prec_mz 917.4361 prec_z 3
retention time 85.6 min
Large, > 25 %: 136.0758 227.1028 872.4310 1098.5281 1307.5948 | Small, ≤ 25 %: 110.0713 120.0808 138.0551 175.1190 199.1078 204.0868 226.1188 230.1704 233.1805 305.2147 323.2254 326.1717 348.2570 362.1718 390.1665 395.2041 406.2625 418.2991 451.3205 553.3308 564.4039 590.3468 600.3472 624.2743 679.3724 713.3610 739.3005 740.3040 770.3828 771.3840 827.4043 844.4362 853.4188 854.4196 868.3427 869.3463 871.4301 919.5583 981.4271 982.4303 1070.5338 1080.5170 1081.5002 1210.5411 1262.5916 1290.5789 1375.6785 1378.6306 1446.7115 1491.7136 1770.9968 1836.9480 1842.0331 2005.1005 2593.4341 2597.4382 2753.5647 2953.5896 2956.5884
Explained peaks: 120.08: imm. F | 136.08: imm. Y | 175.12: y1 | 305.21: cleaved tag | 326.17: PEV internal | 390.17: PEY internal | 395.20: y3 | 406.26: b1 | 553.33: b2 | 624.27: y5 | 713.36: b3 | 739.30: y6 | 770.38: b4 | 853.42: b5-H2O | 868.34: y7 | 871.43: b5 | 981.43: y8
Likeliest peptide: [TMTpro]-TFC[Carbamidomethyl]GTPEYLAPEVLEDNDYGR
Certainty: very strong
Formula: C115[13C]7H181N27[15N]2O41S
Matched intensity: 22%
Bond coverage: 11 of 20
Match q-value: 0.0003
Residues whose order the peaks leave open: P6-V13, N17-D18, Y19-G20

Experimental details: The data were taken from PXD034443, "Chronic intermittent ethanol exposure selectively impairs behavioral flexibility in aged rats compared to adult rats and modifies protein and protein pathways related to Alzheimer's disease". The specimen is from Rattus norvegicus. Sample details: material: hippocampus; time: aged (70 weeks old at start); tmt mix: ethanol gavage and water gavage rats; fraction: 15. The peptides come from proteins digested with trypsin. Acquisition was done on Q Exactive HF.